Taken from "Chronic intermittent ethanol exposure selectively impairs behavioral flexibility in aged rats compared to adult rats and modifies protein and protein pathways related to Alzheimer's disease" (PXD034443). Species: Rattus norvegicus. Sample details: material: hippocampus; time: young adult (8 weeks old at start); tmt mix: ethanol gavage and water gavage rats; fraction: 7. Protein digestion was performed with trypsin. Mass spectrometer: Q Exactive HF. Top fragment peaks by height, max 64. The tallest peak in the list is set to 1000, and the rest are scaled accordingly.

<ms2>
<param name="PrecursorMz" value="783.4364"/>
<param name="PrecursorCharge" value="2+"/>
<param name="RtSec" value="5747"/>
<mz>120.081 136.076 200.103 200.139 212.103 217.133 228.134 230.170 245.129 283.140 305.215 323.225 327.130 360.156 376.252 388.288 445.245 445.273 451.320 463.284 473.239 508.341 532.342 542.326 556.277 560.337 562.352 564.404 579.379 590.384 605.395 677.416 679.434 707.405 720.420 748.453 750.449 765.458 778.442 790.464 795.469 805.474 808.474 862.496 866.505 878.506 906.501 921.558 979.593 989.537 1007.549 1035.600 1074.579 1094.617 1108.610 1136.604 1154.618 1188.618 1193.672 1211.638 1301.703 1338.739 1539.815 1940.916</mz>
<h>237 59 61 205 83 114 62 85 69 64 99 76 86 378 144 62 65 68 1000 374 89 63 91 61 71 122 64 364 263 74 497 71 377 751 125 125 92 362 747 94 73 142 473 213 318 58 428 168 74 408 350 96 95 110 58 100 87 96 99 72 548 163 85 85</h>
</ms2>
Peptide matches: {"NLPFDLTWQK(+304.21)": "99%"}
Monoisotopic mass: 1564.8574 Da; Cleavages seen: 7 of 9; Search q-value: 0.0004
What each peak is: 451.320 -> y1; 579.379 -> y2; 765.458 -> y3; 866.505 -> y4; 979.593 -> y5; 1094.617 -> y6; 1338.739 -> y8; 228.134 -> b2; 562.352 -> y2-NH3; 200.139 -> a2; 360.156 -> int(PFD); 473.239 -> int(LPFD); 120.081 -> Imm-F; 305.215 -> intact tag